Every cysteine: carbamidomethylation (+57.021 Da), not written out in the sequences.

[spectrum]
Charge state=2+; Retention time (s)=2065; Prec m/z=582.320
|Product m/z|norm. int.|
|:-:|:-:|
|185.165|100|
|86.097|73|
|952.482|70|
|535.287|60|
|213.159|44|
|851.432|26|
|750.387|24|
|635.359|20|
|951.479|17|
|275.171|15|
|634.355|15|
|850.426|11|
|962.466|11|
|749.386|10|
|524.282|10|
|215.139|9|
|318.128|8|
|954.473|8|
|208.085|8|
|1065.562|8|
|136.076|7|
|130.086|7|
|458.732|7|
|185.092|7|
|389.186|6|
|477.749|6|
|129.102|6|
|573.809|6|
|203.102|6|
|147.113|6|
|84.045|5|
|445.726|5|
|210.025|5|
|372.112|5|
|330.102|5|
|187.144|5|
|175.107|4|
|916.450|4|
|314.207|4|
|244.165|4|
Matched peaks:
y_1 147.113
y_3 275.171
y_5 535.287
y_6 634.355
y_7 749.386
y_8 850.426
y_9 951.479
b_2 213.159
b_3 314.207
y_1-18 129.102
y_1-17 130.086
a_2 185.165
p-17(2+) 573.809
int TT-28 175.107
int TT-18 185.092
int LT-28 187.144
int TT 203.102
int LT 215.139
int TTD 318.128
Imm-L/I 86.097
Imm-Y 136.076
Best match: VLTTDVPYGAK - 0.99
Mods: none
Chemical formula: C53H86N12O17
Monoisotopic mass: 1162.6234 Da
Intensity explained: 64%
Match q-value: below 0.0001
From protein: M20/M25/M40 family peptidase (RAM_47260, A0A9R0P7Z8)
Position in protein: 360-370
Protein's organism: Amycolatopsis mediterranei
Neutral mass: 1162.625 Da
Order not shown by the fragments: V1-L2, P7-Y8, G9-A10

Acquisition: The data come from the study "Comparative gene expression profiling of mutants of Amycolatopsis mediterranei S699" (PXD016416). Sample origin: Amycolatopsis mediterranei S699. Proteome profiling compares wild type Amycolatopsis mediterranei S699 with the mutant DCO#34, which produces 24-desmethylrifamycin B, at 42 h and 96 h of growth to study how rifamycin and its analog are made. A strain that does not produce the analog serves as negative control. Protein digestion was performed with trypsin. Source instrument: Q Exactive.